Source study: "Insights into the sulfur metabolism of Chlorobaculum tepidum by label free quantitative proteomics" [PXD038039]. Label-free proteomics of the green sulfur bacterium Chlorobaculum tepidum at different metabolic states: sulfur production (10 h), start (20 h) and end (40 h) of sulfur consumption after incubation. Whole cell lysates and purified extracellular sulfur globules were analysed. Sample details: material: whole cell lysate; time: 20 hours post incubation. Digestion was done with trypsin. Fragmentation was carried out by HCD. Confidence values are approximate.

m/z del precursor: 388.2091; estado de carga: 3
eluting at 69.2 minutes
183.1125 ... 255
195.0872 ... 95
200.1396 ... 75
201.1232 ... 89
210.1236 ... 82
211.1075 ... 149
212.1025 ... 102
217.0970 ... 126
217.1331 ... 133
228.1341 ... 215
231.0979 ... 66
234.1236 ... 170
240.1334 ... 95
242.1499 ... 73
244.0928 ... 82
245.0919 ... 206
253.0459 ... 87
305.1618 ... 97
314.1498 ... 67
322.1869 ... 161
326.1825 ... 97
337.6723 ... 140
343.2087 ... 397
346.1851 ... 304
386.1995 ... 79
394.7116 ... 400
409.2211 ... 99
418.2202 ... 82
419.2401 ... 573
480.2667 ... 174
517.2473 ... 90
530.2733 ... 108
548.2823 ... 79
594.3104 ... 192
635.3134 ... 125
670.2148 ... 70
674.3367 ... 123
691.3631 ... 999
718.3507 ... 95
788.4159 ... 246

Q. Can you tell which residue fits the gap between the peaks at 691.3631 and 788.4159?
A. The difference is 97.0528, which corresponds to proline (P), residue mass 97.0528.

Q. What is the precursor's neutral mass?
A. 1161.605 Da, which is the difference m/z − 1.00728 multiplied by 3.

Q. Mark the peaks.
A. 343.2087 (y3), 480.2667 (y4), 594.3104 (y5), 691.3631 (y6), 346.1851 (y6(2+)), 788.4159 (y7), 394.7116 (y7(2+)), 228.1341 (b2), 326.1825 (y3-NH3), 674.3367 (y6-NH3), 337.6723 (y6-NH3(2+)), 386.1995 (y7-NH3(2+)), 210.1236 (b2-H2O), 211.1075 (b2-NH3), 200.1396 (a2), 212.1025 (int. PN)

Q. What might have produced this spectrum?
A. LNFPPNHPAR, 0.99